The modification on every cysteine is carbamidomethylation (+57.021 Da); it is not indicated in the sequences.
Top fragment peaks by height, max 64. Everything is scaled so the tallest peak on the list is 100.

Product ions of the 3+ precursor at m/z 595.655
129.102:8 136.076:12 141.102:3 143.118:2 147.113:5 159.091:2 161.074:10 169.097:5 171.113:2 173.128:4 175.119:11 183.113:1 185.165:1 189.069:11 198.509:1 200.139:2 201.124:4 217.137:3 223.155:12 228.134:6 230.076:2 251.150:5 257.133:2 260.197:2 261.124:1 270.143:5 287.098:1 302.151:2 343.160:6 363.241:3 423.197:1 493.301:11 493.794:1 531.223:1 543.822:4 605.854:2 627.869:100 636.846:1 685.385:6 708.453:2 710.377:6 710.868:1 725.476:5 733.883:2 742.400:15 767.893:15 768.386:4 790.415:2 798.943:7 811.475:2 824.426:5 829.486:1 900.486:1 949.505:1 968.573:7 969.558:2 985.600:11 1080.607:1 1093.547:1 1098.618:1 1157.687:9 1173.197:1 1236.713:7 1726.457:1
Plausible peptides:
1. GMINDPATPYPAIIRR [99%]
Explained intensity: 71% | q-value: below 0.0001 | Protein: Glycoside hydrolase/deacetylase (SMACR_05361, A0A8S8ZJC7) | Order not fixed by the main ion series: G1-M2, P9-Y10, P11-R15
Fragment annotation: 136.076 imm. Y | 141.102 internal PA-CO | 161.074 a2 | 169.097 internal PA | 175.119 y1 | 189.069 b2 | 200.139 internal IN-CO | 228.134 internal IN | 230.076 internal ND | 261.124 internal PY | 270.143 internal PAT | 302.151 b3 | 343.160 internal IND | 363.241 y6(2+) | 493.301 y8(2+) | 531.223 b5 | 543.822 y9(2+) | 627.869 y11(2+) | 685.385 y12(2+) | 708.453 y6-NH3 | 725.476 y6 | 733.883 y13-NH3(2+) | 742.400 y13(2+) | 798.943 y14(2+) | 968.573 y8-NH3 | 985.600 y8 | 1157.687 y10 | 1236.713 y11-H2O

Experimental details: Species sampled: Sordaria macrospora. The sample: strain: R19027 (wild type); genotype: wild type; genome: PRJNA391581; material: mycelium; time: 7 days; medium: BMM liquid medium; method: trypsin digestion, pH 8. Proteins were subjected to digestion with trypsin.